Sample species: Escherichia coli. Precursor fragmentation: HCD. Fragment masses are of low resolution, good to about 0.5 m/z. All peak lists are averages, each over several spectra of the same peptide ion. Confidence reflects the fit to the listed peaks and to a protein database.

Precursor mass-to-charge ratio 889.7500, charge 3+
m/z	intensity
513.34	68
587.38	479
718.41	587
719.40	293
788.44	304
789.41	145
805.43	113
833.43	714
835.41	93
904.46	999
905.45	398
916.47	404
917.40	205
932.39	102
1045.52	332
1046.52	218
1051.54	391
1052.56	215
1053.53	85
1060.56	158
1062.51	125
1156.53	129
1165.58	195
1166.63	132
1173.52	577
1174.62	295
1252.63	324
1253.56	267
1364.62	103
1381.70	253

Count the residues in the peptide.
It contains 24 residues.

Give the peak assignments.
587.38 y6; 718.41 y7 +M; 833.43 y8 +D; 904.46 y9 +A; 1051.54 y10 +F; 1165.58 y11 +N; 1252.63 y12 +S; 1381.70 y13 +E; 788.44 b7; 916.47 b8 +Q; 1045.52 b9 +E; 1173.52 b10 +Q; 1364.62 y13-NH3; 1156.53 b10-NH3; 719.40 y7 13C; 789.41 b7 13C; 905.45 y9 13C; 917.40 b8 13C; 1046.52 b9 13C; 1052.56 y10 13C; 1166.63 y11 13C; 1174.62 b10 13C; 1253.56 y12 13C

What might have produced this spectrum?
* LPLGDEYQEQLESNFADMANIGGR | secure

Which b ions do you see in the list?
b7, b8, b9 and b10.